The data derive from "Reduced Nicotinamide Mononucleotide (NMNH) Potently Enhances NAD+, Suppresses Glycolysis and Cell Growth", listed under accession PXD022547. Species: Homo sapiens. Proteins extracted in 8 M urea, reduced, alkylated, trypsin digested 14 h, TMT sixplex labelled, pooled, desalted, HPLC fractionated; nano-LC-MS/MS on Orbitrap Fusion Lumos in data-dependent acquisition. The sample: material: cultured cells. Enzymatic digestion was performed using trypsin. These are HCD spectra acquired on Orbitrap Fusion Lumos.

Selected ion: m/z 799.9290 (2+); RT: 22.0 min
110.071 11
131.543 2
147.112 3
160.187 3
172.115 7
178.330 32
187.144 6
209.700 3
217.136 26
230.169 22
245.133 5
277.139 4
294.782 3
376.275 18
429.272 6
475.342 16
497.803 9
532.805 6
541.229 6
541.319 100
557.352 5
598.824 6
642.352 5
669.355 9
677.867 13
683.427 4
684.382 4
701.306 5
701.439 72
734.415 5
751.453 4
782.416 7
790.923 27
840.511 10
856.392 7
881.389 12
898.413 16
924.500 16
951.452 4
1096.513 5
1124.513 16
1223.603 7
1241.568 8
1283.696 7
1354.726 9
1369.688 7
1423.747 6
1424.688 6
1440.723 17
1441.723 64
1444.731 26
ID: MIASDSHRPEVK(tmt)
ID confidence: 0.99
Elemental formula: C65[13C]4H116N19[15N]O21S
Error: -0.9 ppm
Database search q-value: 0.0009
From protein: Bcl-2-associated transcription factor 1 (BCLAF1, Q9NYF8)
Residues: 537-548
Organism: Homo sapiens
Neutral mass: 1597.843 Da
Fragment ions: 376.275 (y1); 475.342 (y2); 701.439 (y4); 497.803 (y6++); 541.319 (y7++); 598.824 (y8++); 1283.696 (y9); 642.352 (y9++); 1354.726 (y10); 677.867 (y10++); 734.415 (y11++); 245.133 (b2); 898.413 (b8); 1124.513 (b10); 1223.603 (b11); 683.427 (y4-H2O); 840.511 (y5-NH3); 532.805 (y7-NH3++); 669.355 (y10-NH3++); 881.389 (b8-NH3); 217.136 (a2); 1096.513 (a10); 790.923 (parent-H2O++); 110.071 (immonium H); 230.169 (whole tag)